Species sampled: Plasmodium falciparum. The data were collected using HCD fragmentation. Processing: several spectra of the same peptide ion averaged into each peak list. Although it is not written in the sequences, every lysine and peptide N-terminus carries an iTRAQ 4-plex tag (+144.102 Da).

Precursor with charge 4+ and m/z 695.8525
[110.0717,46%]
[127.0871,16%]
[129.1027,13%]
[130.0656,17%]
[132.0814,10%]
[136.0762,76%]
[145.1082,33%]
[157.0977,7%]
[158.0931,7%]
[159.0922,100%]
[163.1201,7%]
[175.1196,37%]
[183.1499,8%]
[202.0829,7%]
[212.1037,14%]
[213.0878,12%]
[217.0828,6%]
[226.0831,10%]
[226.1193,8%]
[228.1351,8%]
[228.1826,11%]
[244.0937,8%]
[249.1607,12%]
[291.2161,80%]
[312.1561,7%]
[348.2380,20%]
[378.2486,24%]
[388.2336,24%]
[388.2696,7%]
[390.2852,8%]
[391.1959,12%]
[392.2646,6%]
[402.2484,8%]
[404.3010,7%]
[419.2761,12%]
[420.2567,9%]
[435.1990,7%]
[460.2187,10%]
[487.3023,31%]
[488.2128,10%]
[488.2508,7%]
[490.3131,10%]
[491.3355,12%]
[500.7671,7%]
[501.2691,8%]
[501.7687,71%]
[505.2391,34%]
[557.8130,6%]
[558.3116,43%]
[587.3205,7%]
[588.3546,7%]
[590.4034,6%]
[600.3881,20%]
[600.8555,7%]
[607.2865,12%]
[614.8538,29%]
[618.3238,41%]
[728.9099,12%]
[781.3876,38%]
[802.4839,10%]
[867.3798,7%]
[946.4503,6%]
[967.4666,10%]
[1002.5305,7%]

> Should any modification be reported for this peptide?
Negative.

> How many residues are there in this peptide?
21 amino acid residues.

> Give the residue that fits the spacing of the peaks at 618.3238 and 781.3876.
The match is tyrosine (Y): gap 163.0638, residue mass 163.0633.

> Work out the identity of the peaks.
ion	m/z
y1	175.1196
y3	391.1959
y4	505.2391
y5	618.3238
y6	781.3876
y7	967.4666
b6	1002.5305
b6 2+	501.7687
b7 2+	558.3116
b8 2+	614.8538
b10 2+	728.9099
y1-NH3	158.0931
y4-NH3	488.2128
internal NS	202.0829
internal SE	217.0828
internal NE-H2O	226.0831
internal IN	228.1351
internal NE	244.0937
internal EK	402.2484
immonium H	110.0717
immonium Y	136.0762
immonium W	159.0922
cleaved tag	145.1082

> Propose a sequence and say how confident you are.
1. HFEKGDIIIDGGNEWYINSER 0.99

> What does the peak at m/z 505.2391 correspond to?
The signal at m/z 505.2391 is annotated y4: the last 4 residues (NSER), charge 1+.

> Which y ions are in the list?
y1, y3, y4, y5, y6 and y7.

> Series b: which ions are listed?
b6, b7, b8 and b10.